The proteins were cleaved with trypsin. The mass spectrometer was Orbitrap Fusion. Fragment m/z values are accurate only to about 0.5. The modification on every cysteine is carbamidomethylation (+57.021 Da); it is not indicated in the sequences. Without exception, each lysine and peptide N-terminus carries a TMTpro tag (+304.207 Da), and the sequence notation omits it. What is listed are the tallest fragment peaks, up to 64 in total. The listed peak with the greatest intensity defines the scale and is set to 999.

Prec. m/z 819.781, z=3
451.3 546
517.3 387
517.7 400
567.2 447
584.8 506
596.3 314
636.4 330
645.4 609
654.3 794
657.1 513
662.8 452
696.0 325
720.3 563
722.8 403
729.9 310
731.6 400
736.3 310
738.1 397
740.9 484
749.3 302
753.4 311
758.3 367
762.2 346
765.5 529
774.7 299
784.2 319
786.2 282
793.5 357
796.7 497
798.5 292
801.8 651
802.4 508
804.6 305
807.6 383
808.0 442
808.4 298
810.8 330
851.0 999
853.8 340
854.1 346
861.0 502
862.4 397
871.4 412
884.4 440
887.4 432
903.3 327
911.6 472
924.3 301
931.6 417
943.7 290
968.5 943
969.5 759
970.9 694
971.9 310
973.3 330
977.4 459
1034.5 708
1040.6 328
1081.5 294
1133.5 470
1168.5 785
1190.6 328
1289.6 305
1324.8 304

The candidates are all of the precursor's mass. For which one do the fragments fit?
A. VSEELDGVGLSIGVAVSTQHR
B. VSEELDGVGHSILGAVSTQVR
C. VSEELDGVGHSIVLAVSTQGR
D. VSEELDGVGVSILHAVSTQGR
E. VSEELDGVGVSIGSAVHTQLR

Option E: VSEELDGVGVSIGSAVHTQLR. Series b and y, matched ions: 10 for A, 10 for B, 10 for C, 15 for D and 20 for E.

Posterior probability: 99%
Identified fragments: 517.3 is y4, 654.3 is y5, 753.4 is y6, 911.6 is y8, 968.5 is y9, 1081.5 is y10, 1168.5 is y11, 584.8 is y11^2+, 1324.8 is y13, 662.8 is y13^2+, 740.9 is y15^2+, 798.5 is y16^2+, 749.3 is b4, 862.4 is b5, 977.4 is b6, 1034.5 is b7, 1133.5 is b8, 1190.6 is b9, 1289.6 is b10, 645.4 is b10^2+, 970.9 is b17^2+